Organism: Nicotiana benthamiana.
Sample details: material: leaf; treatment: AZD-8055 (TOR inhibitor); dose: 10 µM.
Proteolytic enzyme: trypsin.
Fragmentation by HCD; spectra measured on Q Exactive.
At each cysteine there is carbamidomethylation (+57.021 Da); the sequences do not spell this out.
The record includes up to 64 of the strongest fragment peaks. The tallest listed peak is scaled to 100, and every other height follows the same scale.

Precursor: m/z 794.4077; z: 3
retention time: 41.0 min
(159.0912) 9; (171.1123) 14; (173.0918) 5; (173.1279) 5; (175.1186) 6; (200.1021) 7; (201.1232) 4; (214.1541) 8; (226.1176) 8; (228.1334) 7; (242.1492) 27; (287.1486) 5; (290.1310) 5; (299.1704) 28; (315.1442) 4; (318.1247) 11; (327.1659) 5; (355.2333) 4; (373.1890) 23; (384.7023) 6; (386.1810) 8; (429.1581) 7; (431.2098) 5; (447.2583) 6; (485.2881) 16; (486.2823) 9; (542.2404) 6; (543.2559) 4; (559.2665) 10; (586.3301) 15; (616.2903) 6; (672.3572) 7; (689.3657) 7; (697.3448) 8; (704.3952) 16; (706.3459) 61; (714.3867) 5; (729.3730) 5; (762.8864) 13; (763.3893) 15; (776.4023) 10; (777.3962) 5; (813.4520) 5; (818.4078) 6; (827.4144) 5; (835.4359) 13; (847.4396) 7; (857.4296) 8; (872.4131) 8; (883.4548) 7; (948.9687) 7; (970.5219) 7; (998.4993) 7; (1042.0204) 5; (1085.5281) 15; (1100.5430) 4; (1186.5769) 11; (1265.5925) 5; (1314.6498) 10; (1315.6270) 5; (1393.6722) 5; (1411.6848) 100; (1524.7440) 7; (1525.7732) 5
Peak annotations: 159.0912 [immonium W], 171.1123 [b2+], 173.0918 [int AT], 173.1279 [int SI-CO], 200.1021 [int AQ], 201.1232 [int SI], 214.1541 [int LQ-CO], 226.1176 [int PGA], 242.1492 [int LQ], 287.1486 [int QW-CO], 290.1310 [int WM-CO], 299.1704 [b3+], 315.1442 [int QW], 318.1247 [int WM], 327.1659 [int PGAT], 355.2333 [int LQI], 373.1890 [int MLQ], 386.1810 [int AQW], 431.2098 [int WML], 447.2583 [y4+], 559.2665 [int QWML], 616.2903 [b5+], 697.3448 [y14-H2O++], 704.3952 [y7+], 706.3459 [y14++], 729.3730 [b6+], 762.8864 [y15++], 763.3893 [y15++ M+1], 818.4078 [y8-NH3+], 835.4359 [y8+], 857.4296 [b7+], 883.4548 [y17++], 948.9687 [y18++], 970.5219 [b8+], 998.4993 [y9+], 1042.0204 [y19++], 1085.5281 [y10+], 1186.5769 [y11+], 1314.6498 [y13+], 1393.6722 [y14-H2O+], 1411.6848 [y14+], 1524.7440 [y15+]
Top candidate: VAQWMLQIPGATSYMGSIGKDK
Probability correct: 0.99
Close rivals: none close
Monoisotopic mass: 2380.1919 Da | Bonds covered: 14 of 21 | Neutral mass: 2380.201 Da